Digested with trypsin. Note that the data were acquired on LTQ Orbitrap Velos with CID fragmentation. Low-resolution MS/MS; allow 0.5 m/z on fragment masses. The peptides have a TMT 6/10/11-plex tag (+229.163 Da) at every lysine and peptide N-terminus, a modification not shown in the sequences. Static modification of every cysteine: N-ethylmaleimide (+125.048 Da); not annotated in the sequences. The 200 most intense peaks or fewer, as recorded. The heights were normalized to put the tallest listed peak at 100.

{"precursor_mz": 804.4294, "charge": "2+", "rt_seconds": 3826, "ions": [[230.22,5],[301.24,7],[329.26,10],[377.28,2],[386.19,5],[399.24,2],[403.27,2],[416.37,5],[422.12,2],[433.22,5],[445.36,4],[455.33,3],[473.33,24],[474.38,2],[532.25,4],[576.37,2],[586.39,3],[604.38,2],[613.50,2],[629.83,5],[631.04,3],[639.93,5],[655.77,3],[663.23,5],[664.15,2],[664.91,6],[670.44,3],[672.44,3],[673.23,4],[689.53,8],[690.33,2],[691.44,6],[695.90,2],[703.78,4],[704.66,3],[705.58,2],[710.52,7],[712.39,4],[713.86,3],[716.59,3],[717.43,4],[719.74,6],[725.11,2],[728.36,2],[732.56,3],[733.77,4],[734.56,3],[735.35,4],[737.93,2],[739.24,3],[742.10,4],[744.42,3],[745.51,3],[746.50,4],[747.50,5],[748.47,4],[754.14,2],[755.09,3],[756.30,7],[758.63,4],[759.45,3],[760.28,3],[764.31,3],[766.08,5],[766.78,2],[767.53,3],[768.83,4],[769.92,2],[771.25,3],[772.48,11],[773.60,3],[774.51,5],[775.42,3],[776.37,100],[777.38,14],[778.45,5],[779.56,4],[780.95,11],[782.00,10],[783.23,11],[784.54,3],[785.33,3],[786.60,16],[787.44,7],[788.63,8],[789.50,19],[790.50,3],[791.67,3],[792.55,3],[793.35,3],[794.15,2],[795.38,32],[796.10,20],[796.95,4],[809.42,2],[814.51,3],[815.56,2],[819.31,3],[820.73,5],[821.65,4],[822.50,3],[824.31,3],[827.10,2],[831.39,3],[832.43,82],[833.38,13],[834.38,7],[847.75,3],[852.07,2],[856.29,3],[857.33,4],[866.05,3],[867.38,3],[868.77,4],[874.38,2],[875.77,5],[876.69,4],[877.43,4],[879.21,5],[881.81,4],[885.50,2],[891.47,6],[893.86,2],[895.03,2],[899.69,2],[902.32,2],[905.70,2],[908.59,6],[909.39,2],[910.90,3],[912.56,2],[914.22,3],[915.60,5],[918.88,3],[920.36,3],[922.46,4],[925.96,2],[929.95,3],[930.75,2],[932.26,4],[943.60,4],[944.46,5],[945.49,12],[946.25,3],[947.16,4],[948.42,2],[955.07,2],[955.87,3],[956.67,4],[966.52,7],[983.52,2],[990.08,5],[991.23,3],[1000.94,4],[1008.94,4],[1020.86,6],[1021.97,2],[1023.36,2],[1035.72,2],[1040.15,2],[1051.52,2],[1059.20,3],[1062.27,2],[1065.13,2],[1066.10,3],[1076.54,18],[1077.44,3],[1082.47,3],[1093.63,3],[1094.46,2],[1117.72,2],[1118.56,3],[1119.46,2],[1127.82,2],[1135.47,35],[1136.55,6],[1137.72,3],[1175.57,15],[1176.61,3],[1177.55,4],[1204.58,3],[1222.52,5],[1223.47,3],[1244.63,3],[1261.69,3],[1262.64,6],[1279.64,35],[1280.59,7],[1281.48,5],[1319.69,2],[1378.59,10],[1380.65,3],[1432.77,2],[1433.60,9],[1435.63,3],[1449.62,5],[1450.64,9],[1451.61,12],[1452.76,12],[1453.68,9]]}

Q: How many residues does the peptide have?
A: 13 residues in total.

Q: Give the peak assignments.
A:
433.22  y4
532.25  y5 +V
776.37  y7 +LM
891.47  y8 +D
1135.47  y10 +PF
1222.52  y11 +S
1279.64  y12 +G
329.26  b1 +V
386.19  b2 +G
473.33  b3 +S
717.43  b5 +PF
832.43  b6 +D
945.49  b7 +L
1076.54  b8 +M
1175.57  b9 +V
1319.69  b11 +SG
1433.60  b12 +N
874.38  y8-NH3
1204.58  y11-H2O
455.33  b3-H2O
1244.63  b10-H2O
301.24  a1
689.53  a5
795.38  parent-H2O^2
474.38  b3 13C
777.38  y7 13C
833.38  b6 13C
1077.44  b8 13C
1136.55  y10 13C
1176.61  b9 13C
1223.47  y11 13C
1280.59  y12 13C

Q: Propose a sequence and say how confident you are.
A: VGSPFDLMVSGNR, probability 99%

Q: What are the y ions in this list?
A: y4, y5, y7, y8, y10, y11 and y12.